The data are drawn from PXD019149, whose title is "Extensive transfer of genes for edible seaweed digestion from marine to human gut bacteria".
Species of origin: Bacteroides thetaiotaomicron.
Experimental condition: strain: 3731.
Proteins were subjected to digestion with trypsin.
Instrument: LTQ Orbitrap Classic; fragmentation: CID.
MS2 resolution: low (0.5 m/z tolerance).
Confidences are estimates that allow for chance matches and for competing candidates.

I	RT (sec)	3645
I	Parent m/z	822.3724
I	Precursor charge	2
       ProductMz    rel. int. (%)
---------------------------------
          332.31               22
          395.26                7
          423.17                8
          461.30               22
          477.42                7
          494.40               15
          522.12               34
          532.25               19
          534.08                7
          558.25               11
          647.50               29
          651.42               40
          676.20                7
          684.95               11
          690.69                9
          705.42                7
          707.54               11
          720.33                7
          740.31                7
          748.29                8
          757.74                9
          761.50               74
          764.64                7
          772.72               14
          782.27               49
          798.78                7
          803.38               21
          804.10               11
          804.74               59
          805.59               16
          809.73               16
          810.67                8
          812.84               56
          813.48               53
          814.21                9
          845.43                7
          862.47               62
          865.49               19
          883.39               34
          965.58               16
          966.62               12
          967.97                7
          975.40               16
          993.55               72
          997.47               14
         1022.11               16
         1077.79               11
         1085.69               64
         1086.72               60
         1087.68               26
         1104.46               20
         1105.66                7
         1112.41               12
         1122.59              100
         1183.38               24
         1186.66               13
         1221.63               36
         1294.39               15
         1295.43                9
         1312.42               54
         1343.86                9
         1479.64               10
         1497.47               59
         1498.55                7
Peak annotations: 332.31 = y3; 395.26 = a4; 423.17 = b4; 461.30 = y4; 494.40 = a5; 522.12 = b5; 532.25 = y5; 647.50 = y6; 651.42 = b6; 684.95 = y12++; 720.33 = y13++; 761.50 = y7; 764.64 = b7-H2O; 782.27 = b7; 813.48 = p-H2O++; 845.43 = y8-NH3; 862.47 = y8; 865.49 = b8-H2O; 883.39 = b8; 975.40 = y9-H2O; 993.55 = y9; 997.47 = b9; 1104.46 = y10-H2O; 1112.41 = b10; 1122.59 = y10; 1183.38 = b11; 1221.63 = y11; 1312.42 = b12; 1479.64 = b14-H2O; 1497.47 = b14; 1498.55 = b14 iso1
Matches:
  GFAFVEMTNDAEGQK (confident, 99%)
Mods: none
Calculated monoisotopic mass: 1642.7297 Da
Precursor mass error: +0.3 ppm
Intensity explained: 63%
Observed mass: 1642.730 Da
Order not shown by the fragments: G1-F2, G13-Q14